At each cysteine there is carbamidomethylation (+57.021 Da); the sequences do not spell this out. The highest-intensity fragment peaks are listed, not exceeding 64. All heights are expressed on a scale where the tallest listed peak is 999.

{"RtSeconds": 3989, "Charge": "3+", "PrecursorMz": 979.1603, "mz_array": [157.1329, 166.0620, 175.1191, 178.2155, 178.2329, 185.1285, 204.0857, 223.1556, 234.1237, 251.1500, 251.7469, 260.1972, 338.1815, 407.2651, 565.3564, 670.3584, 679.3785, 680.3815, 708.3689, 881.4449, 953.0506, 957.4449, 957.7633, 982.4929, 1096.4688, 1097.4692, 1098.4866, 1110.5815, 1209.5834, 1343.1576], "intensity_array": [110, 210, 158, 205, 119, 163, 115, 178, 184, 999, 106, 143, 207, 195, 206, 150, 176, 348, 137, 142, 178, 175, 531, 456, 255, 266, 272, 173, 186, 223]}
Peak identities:
y2	260.1972
y3	407.2651
y8	982.4929
y9	1110.5815
y12^2+	708.3689
y25^2+	1343.1576
b2	251.1500
b3	338.1815
b8	881.4449
a2	223.1556
Peptide call: LHSTSQNINLGPSGNPHAKPTDFDFLK, probability 90%
PTMs: none
Error: -1.1 ppm
Explained intensity: 41%
Bonds covered: 8 of 26
Taxon: Homo sapiens
Precursor neutral mass: 2934.459 Da
Stretches of unproven order: L1-H2, T4-I8, N9-N15, P16-A18, P20-D24, L26-K27

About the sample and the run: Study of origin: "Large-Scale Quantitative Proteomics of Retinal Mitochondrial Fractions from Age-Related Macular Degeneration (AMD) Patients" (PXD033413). The sample derives from Homo sapiens. The protease here was trypsin. Data were collected on Orbitrap Fusion Lumos.